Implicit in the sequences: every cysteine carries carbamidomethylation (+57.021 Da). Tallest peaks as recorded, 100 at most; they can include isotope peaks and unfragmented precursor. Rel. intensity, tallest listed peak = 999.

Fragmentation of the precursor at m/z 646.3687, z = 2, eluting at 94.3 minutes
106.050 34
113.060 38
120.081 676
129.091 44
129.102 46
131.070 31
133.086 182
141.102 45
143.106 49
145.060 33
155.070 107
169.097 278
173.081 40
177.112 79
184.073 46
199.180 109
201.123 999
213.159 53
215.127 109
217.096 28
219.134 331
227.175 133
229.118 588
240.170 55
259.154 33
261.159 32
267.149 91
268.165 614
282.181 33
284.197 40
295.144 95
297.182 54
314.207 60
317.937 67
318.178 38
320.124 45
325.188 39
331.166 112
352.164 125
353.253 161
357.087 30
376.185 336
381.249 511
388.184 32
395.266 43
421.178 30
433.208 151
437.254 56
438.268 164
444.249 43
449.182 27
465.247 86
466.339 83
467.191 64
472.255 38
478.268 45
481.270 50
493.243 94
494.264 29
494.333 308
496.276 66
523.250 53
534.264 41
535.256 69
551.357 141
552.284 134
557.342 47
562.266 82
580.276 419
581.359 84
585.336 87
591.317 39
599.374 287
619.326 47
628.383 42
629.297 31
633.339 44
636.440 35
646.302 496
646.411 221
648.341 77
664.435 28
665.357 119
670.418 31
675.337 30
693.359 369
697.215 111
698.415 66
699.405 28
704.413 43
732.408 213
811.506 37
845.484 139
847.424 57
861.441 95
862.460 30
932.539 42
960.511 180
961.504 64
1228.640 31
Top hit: DIFFGIPAVLLS
Assignment confidence: 99%
Modified residues: none
Theoretical neutral mass: 1290.7224 Da
Cleavages seen: 9 of 11
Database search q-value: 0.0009
Species: Mus musculus
Precursor neutral mass: 1290.723 Da
Residues whose order the peaks leave open: D1-I2, P7-A8
Peaks accounted for: 201.123 -> a2 | 120.081 -> imm. F | 268.165 -> internal GIP | 229.118 -> b2 | 381.249 -> internal IPAV | 580.276 -> b5 | 693.359 -> b6 | 376.185 -> b3 | 219.134 -> y2 | 494.333 -> internal PAVLL | 599.374 -> y6 | 169.097 -> internal PA | 960.511 -> b9 | 227.175 -> internal LL | 352.164 -> internal FFG | 199.180 -> internal LL-CO | 861.441 -> b8 | 295.144 -> internal FF | 267.149 -> internal FF-CO | 465.247 -> internal IFFG | 581.359 -> y6-H2O | 562.266 -> b5-H2O | 314.207 -> y3-H2O | 523.250 -> b4 | 213.159 -> internal VL | 141.102 -> internal PA-CO | 284.197 -> internal AVL | 318.178 -> internal FGI | 106.050 -> y1 | 282.181 -> internal IPA | 261.159 -> internal IF

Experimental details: The sample under study is from Mus musculus. Sample details: extract: 80% acetonitrile supernatant, HLB solid phase extraction, reduced and alkylated peptides. Keep in mind that nobody digested this sample with a protease before measuring it. These spectra were measured on Q Exactive.